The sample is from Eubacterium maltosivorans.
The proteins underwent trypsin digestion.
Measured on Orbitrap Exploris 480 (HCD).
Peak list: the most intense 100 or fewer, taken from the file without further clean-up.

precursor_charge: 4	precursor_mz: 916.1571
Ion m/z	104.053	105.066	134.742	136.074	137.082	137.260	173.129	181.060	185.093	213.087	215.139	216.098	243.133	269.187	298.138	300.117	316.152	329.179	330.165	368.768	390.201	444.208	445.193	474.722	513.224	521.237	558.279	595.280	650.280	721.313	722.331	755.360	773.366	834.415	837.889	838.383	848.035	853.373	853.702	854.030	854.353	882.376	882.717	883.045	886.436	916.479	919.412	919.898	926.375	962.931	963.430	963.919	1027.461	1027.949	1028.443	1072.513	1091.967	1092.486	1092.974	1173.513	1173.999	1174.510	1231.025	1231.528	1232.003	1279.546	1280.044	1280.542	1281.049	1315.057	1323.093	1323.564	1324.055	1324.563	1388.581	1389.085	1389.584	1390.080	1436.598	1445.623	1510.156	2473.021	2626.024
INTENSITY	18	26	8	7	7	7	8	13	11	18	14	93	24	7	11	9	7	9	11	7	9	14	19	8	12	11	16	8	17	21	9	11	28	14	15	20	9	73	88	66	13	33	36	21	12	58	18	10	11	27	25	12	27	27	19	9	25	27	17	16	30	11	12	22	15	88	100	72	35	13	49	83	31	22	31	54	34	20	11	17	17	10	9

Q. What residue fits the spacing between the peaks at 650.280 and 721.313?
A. Taking the difference yields 71.033, in agreement with alanine (A), residue mass 71.037.

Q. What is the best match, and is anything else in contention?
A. SQLDSIEIMSPDYEESYTEEDKTHIAEMNEK
How sure: high
Not ruled out: nothing close

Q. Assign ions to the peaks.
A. y3+ 390.20 | y4+ 521.24 | y5+ 650.28 | y6+ 721.31 | y7+ 834.42 | y9+ 1072.51 | y14++ 837.89 | y15++ 919.41 | y16++ 962.93 | y17++ 1027.46 | y18++ 1091.97 | y19++ 1173.51 | y20++ 1231.03 | y21++ 1279.55 | y21+++ 853.37 | y22+++ 882.38 | y23++ 1388.58 | b2+ 216.10 | b3+ 329.18 | b4+ 444.21 | b7+ 773.37 | b8+ 886.44 | y24-NH3++ 1436.60 | b5-H2O+ 513.22 | b7-H2O+ 755.36 | int(SP) 185.09 | int(PD) 213.09 | int(IE-CO) 215.14 | int(IE) 243.13 | int(LDS-H2O) 298.14 | int(SPD) 300.12 | int(LDS) 316.15 | int(SIE) 330.17 | int(DSIE) 445.19 | imm(M) 104.05 | imm(Y) 136.07 | y21+++ isotope 853.70 | y21+++ 2nd isotope 854.03 | y22+++ isotope 882.72 | y22+++ 2nd isotope 883.05 | y16++ isotope 963.43 | y20++ isotope 1231.53 | y21++ isotope 1280.04 | y21++ 2nd isotope 1280.54 | y21++ 3rd isotope 1281.05 | y23++ isotope 1389.09 | y23++ 2nd isotope 1389.58 | y23++ 3rd isotope 1390.08

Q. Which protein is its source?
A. UPF0291 protein CPZ25_005440 (CPZ25_005440, A0A4P9C5Z3), residues 47 to 77.